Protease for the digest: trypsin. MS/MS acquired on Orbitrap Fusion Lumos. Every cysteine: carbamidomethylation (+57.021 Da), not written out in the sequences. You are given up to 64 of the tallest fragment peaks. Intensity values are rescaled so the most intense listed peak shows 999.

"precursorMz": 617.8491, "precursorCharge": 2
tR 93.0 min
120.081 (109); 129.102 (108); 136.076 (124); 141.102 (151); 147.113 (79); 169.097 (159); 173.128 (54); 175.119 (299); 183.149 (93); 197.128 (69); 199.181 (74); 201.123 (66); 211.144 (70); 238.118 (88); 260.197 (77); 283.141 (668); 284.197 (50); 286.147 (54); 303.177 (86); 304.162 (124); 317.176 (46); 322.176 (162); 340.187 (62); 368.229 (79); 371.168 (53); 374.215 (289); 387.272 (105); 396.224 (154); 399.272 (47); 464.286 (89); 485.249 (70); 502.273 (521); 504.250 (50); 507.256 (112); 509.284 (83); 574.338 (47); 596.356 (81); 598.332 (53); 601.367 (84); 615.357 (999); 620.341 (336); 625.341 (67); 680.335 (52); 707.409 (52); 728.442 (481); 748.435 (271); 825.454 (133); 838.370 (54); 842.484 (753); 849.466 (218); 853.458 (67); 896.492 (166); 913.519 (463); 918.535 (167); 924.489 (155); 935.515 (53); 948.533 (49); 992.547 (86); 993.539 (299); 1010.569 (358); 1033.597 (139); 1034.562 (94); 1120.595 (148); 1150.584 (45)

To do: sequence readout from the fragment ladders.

Precursor neutral mass is 1233.684 Da (m/z 617.8491, charge state 2+).

y ions: C-terminus first, starting mass water plus a proton (19.018):
y1 175.119: +156.101 = R
y2 303.177: +128.058 = Q
y3 374.215: +71.038 = A
y4 502.273: +128.058 = Q
y5 615.357: +113.084 = L/I
y6 728.442: +113.085 = L/I
y7 842.484: +114.042 = N
y8 913.519: +71.035 = A
y9 1010.569: +97.050 = P
Whole peptide (MH+) minus the last y ion: 224.12 = an unassigned stretch

b series, reading in from the N-terminus, initial value a proton (1.007):
b? 322.176: +321.169 = an unassigned stretch
b? 507.256: +185.080 = a gap, perhaps A + N, or G + Q
b? 620.341: +113.085 = L/I

Combined: (224.12 Da)PANLLQAQR. These steps give only the mass of each gap. Any L could be I.

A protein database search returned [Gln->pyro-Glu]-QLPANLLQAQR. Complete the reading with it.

224.12 = [Gln->pyro-Glu]-QL (calculated 224.116)
Peptide mass: 1233.683 Da (calculated).

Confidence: high
Assignments:
ion	m/z
internal PA-CO	141.10
internal PA	169.10
y1	175.12
internal LP-CO	183.15
a2	197.13
internal LP	211.14
internal PAN	283.14
y2	303.18
b3-H2O	304.16
b3	322.18
y3	374.22
internal LPAN	396.22
y4-NH3	485.25
y4	502.27
b5	507.26
y5-NH3	598.33
y5	615.36
b6	620.34
y6	728.44
y7-NH3	825.45
y7	842.48
y8-NH3	896.49
y8	913.52
y9-NH3	993.54
y9	1010.57